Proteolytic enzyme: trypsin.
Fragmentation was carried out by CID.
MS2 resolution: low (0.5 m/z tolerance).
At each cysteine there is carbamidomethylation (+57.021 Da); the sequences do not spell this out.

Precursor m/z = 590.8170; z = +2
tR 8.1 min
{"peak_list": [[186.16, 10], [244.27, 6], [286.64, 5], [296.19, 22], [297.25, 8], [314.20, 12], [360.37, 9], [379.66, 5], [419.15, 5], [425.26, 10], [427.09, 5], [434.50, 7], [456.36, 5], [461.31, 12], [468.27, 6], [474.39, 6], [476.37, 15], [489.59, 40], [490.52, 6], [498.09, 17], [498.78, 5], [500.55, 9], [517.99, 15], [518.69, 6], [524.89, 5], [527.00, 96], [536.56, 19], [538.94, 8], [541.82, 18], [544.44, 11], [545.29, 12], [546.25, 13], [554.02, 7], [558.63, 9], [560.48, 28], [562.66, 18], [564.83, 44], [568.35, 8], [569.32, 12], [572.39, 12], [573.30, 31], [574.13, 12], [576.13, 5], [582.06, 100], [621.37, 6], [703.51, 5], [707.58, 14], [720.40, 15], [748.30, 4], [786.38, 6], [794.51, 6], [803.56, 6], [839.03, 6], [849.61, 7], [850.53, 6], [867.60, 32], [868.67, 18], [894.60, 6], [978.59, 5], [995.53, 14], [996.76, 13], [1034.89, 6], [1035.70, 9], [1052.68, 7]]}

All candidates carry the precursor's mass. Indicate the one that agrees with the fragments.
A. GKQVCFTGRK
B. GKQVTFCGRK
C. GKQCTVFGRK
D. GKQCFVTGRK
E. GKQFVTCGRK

GKQCFVTGRK (D).

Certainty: very strong
Labelled peaks:
360.37 y(3)
461.31 y(4)
560.48 y(5)
707.58 y(6)
867.60 y(7)
434.50 y(7)^2
995.53 y(8)
186.16 b(2)
314.20 b(3)
474.39 b(4)
621.37 b(5)
720.40 b(6)
517.99 b(9)^2
849.61 y(7)-18
978.59 y(8)-17
296.19 b(3)-18
456.36 b(4)-18
703.51 b(6)-17
803.56 b(7)-18
582.06 p-18^2
868.67 y(7) M+1